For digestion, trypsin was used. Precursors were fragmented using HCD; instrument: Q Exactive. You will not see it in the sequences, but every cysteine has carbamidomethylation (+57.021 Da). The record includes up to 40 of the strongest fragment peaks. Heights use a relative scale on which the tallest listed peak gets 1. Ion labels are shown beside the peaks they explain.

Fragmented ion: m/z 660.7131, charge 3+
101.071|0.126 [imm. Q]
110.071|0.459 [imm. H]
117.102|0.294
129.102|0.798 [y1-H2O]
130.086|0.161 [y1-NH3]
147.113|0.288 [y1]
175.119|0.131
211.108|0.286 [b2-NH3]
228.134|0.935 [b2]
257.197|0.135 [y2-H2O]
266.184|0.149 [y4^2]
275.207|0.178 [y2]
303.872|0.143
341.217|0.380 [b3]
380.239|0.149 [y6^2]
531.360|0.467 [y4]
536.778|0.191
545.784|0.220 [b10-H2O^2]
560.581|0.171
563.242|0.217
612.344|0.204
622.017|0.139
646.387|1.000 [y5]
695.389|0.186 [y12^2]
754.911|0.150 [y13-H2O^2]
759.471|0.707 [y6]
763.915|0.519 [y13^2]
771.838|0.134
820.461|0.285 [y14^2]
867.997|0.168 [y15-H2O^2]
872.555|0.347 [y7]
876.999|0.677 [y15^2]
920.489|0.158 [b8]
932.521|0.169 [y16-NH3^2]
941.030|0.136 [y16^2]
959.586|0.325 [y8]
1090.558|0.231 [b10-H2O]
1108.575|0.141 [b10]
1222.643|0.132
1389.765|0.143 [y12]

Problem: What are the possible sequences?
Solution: VQLLHSQNTSLIN[Deamidated]QKKK, probability 95%

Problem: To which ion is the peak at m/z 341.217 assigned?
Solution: The peak at m/z 341.217 is assigned to b3, which represents the first 3 residues (VQL), charge 1+.